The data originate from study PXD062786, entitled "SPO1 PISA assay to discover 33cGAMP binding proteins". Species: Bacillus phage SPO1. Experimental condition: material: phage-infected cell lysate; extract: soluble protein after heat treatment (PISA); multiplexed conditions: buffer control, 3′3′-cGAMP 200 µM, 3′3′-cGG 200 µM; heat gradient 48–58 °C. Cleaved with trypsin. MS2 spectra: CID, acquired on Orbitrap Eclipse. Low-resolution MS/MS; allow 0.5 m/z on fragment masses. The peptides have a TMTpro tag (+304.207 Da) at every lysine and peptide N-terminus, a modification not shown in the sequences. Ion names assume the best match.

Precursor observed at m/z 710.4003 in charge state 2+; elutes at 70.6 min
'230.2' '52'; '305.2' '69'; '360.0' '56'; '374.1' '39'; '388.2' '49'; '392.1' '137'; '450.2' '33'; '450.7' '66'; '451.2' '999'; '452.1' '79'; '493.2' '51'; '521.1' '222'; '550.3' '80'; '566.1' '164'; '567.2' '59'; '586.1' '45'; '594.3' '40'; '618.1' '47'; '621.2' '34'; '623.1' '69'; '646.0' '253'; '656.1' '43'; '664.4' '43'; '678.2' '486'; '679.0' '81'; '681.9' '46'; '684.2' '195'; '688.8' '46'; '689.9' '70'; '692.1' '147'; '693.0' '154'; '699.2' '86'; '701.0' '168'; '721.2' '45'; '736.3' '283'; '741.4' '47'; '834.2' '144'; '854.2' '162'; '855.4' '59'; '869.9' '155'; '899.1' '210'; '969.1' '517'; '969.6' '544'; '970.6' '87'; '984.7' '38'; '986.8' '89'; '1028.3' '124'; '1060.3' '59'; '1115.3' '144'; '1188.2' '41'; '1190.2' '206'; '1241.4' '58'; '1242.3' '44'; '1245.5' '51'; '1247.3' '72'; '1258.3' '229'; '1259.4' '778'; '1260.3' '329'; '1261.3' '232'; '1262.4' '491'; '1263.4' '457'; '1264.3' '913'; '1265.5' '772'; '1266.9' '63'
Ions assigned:
b1: 392.1
y5^2: 450.2
y1: 451.2
y1 isotope: 452.1
a2: 493.2
b2: 521.1
y2: 566.1
y2 isotope: 567.2
a3: 656.1
b3: 684.2
precursor-18^2: 701.0
y4: 736.3
b4: 741.4
b5: 854.2
y5: 899.1
b6: 969.6
b6 isotope: 970.6
y6: 1028.3
First choice: SEYGLDK
Probability correct: 0.99
Formula: C51[13C]14H104N10[15N]4O20
Calculated mass: 1418.7902 Da
Explained intensity: 31%
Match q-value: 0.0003
Order taken from the database: none